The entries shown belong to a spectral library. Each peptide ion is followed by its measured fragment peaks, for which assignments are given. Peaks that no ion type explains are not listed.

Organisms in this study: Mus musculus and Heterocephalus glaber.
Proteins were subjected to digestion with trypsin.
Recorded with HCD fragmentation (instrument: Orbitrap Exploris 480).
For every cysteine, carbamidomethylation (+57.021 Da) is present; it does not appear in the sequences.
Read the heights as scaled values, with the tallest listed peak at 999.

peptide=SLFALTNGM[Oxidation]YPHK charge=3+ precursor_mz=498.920
120.081[292] "imm(F)",129.102[55] "y1-H2O",136.076[41] "imm(Y)",147.113[58] "y1"
173.129[642] "a2",183.114[50] "b2-H2O",191.119[125] "y3²⁺",201.123[999] "b2"
219.112[149] "internal-FA",284.169[58] "y2",381.225[108] "y3",544.289[42] "y4"
748.345[85] "y6",798.391[56] "y7-CH4SO",862.387[90] "y7",963.442[114] "y8"
Confidence: firm

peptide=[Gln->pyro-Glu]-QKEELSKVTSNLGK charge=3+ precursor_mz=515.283
129.102[999] "y1-H2O",130.086[92] "y1-NH3",147.113[201] "y1",204.133[75] "y2"
240.134[82] "b2",498.219[54] "b4",509.281[61] "parent-H2O³⁺",518.296[94] "y5"
588.339[48] "y11²⁺",619.340[293] "y6",652.853[50] "y12²⁺",698.336[65] "b6"
718.410[147] "y7",826.437[66] "b7"
Confidence: firm

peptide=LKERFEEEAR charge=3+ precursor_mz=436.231
120.081[27] "imm(F)",158.093[30] "y1-NH3",175.119[91] "y1",225.160[25] "b2-NH3"
246.156[227] "y2",375.199[65] "y3",398.537[37] "y9³⁺",468.730[137] "y7²⁺"
504.241[67] "y4",524.251[126] "y8-H2O²⁺",533.252[903] "y8²⁺",562.261[25] "internal-ERFE"
588.298[23] "y9-H2O²⁺",588.789[145] "y9-NH3²⁺",597.300[999] "y9²⁺",633.286[24] "y5"
780.350[91] "y6"
Confidence: firm

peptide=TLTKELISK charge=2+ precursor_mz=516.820
129.103[210] "y1-H2O",130.086[92] "y1-NH3",147.113[138] "y1",187.144[999] "a2"
212.140[32] "internal-TK-H2O",215.139[290] "b2",216.135[71] "y2-H2O",230.151[88] "internal-TK"
234.145[309] "y2",316.188[37] "b3",347.231[75] "y3",356.217[31] "internal-ELI"
371.230[35] "internal-KEL",400.749[60] "y7-H2O²⁺",409.752[188] "y7²⁺",444.283[43] "b4"
460.314[99] "y4",466.297[127] "y8²⁺",472.277[113] "internal-LTKE",484.316[69] "internal-KELI"
507.813[91] "parent-H2O²⁺",555.315[36] "b5-H2O",571.348[56] "y5-H2O",573.328[80] "b5"
589.358[226] "y5",668.397[46] "b6-H2O",686.412[137] "b6",699.450[33] "y6-H2O"
717.451[238] "y6",799.499[52] "b7",800.487[86] "y7-H2O",818.499[860] "y7"
931.582[40] "y8"
Confidence: firm